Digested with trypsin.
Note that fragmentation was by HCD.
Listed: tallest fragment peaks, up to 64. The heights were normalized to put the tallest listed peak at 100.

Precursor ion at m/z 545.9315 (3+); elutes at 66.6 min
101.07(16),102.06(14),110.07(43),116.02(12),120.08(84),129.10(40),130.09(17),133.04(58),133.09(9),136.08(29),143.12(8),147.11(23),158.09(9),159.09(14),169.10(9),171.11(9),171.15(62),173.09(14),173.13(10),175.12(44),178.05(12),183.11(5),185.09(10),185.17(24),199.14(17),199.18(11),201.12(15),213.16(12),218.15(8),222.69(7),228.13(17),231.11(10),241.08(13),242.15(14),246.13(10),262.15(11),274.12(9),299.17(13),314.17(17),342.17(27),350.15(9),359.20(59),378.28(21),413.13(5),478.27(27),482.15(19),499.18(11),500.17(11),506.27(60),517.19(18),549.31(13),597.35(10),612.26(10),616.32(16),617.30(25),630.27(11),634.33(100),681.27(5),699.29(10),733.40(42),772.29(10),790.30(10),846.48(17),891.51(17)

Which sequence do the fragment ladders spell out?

At charge 3+, a precursor m/z of 545.9315 gives a neutral mass of 1634.773 Da.

y ladder from the C-terminus, baseline water + proton = 19.018:
y1 175.12: +156.10 = R
y2 262.15: +87.03 = S
y3 359.20: +97.05 = P
y4 506.27: +147.07 = F
y5 634.33: +128.06 = Q
y6 733.40: +99.07 = V
y7 846.48: +113.08 = L/I
Final y -> MH+: 789.30 = a gap, left open

b series, N-terminal residue first, counted from a proton (1.007):
b ion 517.19: +516.18 = a gap, left open
b ion 630.27: +113.08 = L/I
b ion 790.30: +160.03 = C(+57.02)

Together the steps give <gap 516.18>LC(+57.02)LVQFPSR, with each open stretch written as its mass. Mass does not tell L from I, so L stands for either.

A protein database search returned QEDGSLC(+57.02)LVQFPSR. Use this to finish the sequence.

QEDGS accounts for the 516.18 gap (calc. 516.182).
Peptide mass: 1634.772 Da (calculated).

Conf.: 99%
Fragment assignments:
ion	m/z
a1	101.07
immonium E	102.06
immonium F	120.08
immonium C(cam)	133.04
y1-NH3	158.09
int. SL-CO	173.13
y1	175.12
int. SL-H2O	183.11
int. PS	185.09
int. LV-CO	185.17
int. SL	201.12
int. LV	213.16
int. VQ	228.13
b2-NH3	241.08
int. LC(+57.02)-CO	246.13
y2	262.15
int. LC(+57.02)	274.12
y3-NH3	342.17
y3	359.20
b4-NH3	413.13
b5-H2O	499.18
b5-NH3	500.17
y4	506.27
b5	517.19
b6-H2O	612.26
y5-H2O	616.32
y5-NH3	617.30
b6	630.27
y5	634.33
y6	733.40
b7-H2O	772.29
b7	790.30
y7	846.48